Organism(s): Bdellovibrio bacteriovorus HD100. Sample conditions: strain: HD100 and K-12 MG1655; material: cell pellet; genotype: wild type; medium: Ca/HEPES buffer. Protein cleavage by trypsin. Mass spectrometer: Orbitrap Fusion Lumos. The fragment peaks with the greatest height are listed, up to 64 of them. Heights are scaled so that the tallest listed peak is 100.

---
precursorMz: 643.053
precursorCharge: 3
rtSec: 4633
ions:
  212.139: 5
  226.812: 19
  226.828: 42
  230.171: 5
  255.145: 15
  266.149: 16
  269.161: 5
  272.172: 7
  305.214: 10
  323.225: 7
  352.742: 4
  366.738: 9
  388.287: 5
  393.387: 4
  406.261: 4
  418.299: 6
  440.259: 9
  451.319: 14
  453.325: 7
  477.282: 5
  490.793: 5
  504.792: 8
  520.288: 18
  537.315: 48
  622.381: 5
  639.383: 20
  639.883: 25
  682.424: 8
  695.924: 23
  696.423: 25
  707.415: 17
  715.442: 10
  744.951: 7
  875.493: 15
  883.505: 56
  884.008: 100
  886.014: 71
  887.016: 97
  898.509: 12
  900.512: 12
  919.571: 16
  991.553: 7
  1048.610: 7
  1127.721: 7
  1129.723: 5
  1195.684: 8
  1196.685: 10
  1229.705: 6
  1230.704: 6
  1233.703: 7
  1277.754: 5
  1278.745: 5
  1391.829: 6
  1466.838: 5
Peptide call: [TMTpro]-TLGRFELVGIPPAPR
Reliability: high, 99%
Elemental formula: C83[13C]7H148N22[15N]2O22; Calculated mass: 1926.1376 Da; Matched intensity: 37%; Bond coverage: 9 of 14; Source protein: Chaperone protein DnaK (dnaK, Q6MNF8); Location: 445-459; Protein's organism: Bdellovibrio bacteriovorus; Neutral mass: 1926.137 Da
Peak assignments: 255.145 = y2-NH3, 266.149 = internal PPA, 269.161 = y5++, 272.172 = y2, 305.214 = whole tag, 366.738 = b4++, 406.261 = b1, 440.259 = y4, 504.792 = b6++, 520.288 = y5-NH3, 537.315 = y5, 639.383 = b9++, 639.883 = b9++ 13C, 695.924 = b10++, 696.423 = b10++ 13C, 707.415 = y7, 715.442 = b4-NH3, 919.571 = y9, 991.553 = b6-NH3, 1048.610 = y10, 1195.684 = y11, 1196.685 = y11 13C, 1277.754 = b9